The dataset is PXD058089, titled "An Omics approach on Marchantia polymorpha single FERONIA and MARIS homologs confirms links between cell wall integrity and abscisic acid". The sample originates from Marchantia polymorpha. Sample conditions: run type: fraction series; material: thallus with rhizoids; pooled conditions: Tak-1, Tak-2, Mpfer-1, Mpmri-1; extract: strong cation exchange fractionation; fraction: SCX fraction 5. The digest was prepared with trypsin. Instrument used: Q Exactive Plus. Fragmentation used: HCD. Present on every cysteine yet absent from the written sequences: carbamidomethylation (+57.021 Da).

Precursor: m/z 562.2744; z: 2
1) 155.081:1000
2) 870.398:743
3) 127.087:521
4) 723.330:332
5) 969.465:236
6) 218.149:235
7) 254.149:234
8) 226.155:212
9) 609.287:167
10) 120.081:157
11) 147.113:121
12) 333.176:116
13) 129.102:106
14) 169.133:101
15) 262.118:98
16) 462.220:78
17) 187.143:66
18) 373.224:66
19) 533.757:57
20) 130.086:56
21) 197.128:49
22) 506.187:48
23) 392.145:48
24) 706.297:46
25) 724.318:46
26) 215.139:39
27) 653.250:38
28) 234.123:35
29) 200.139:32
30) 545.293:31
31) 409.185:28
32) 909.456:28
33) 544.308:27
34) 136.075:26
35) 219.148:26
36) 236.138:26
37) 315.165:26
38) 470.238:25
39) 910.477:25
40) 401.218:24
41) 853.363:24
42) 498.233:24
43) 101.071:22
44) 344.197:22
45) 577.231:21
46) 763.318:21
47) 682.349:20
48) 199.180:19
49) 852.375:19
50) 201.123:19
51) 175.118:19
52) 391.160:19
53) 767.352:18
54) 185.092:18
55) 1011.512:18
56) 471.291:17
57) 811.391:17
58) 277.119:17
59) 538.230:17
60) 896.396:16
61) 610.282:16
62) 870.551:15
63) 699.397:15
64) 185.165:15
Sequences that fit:
1) GPVFNFEDAK (very strong, 99%)
PTMs: none
Calculated monoisotopic mass: 1122.5346 Da
Error: -0.3 ppm
Explained intensity: 87%
Backbone bonds with an ion: 8 of 9
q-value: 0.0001
Protein match: glutamate-1-semialdehyde 2,1-aminomutase (MARPO_0094s0038, A0A2R6WG96)
Taxon: Marchantia polymorpha
Identified fragments:
- imm(F), 120.081
- a2, 127.087
- y1-18, 129.102
- y1-17, 130.086
- y1, 147.113
- b2, 155.081
- internal-PV-28, 169.133
- internal-PV, 197.128
- y2-18, 200.139
- y2-17, 201.123
- y2, 218.149
- a3, 226.155
- internal-FN-28, 234.123
- b3-18, 236.138
- b3, 254.149
- internal-FN, 262.118
- internal-FE, 277.119
- y3-18, 315.165
- y3, 333.176
- internal-PVF, 344.197
- a4, 373.224
- internal-NFE, 391.160
- internal-FED, 392.145
- b4, 401.218
- internal-FNF, 409.185
- y4, 462.220
- b5-17, 498.233
- internal-NFED, 506.187
- internal-FNFE, 538.230
- y5, 609.287
- y6-17, 706.297
- y6, 723.330
- y7-17, 853.363
- y7, 870.398
- y8, 969.465